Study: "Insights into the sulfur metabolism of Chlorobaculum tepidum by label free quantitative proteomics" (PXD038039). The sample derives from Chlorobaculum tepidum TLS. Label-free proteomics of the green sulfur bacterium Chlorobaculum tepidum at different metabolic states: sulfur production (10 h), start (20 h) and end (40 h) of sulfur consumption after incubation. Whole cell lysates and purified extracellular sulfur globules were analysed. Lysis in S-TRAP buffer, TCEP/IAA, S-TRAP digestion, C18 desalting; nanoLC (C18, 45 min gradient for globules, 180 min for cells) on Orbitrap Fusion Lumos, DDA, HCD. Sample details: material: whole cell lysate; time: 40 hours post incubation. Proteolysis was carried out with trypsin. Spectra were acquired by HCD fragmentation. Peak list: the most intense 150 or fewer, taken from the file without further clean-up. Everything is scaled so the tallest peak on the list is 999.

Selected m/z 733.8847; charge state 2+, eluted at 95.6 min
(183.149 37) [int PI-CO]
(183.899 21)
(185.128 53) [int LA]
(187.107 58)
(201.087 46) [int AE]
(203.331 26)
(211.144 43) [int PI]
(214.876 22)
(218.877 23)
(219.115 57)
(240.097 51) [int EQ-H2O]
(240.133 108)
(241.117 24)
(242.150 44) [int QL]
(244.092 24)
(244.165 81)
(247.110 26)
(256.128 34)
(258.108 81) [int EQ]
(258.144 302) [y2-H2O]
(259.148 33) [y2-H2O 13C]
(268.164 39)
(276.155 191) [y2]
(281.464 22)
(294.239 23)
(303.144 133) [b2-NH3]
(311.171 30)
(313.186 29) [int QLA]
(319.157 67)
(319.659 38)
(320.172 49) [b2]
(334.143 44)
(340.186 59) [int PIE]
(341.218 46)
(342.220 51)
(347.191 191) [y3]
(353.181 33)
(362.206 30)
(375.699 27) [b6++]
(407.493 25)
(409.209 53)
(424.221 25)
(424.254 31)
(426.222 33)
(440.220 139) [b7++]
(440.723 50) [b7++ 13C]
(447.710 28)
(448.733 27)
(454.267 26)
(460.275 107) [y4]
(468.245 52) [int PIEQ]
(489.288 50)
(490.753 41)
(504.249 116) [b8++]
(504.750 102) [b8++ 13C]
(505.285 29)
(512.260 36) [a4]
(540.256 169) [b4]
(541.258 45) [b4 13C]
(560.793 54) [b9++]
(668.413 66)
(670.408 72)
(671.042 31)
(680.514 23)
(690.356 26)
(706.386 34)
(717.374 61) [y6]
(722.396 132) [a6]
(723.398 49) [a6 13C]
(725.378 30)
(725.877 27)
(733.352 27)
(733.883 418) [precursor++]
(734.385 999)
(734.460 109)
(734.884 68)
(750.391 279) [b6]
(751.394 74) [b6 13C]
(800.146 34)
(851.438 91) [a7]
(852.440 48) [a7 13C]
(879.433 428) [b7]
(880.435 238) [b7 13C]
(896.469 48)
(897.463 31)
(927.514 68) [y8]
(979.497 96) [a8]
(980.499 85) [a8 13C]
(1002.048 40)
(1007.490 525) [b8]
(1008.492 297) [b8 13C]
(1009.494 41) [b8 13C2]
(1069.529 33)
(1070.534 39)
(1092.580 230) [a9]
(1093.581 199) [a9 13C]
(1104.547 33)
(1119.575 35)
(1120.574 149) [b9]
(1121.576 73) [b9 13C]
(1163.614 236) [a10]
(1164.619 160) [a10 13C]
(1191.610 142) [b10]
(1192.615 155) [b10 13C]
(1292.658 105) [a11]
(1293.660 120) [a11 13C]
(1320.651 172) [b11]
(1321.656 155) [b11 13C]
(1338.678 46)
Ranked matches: {"YRGYPIEQLAEK": 0.99}
PTMs: none; Elemental formula: C67H103N17O20; Calculated mass: 1465.7565 Da; Intensity explained: 69%; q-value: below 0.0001; Source protein: Citrate synthase (gltA, Q8KBF3); Protein positions: 76-87; Organism: Chlorobaculum tepidum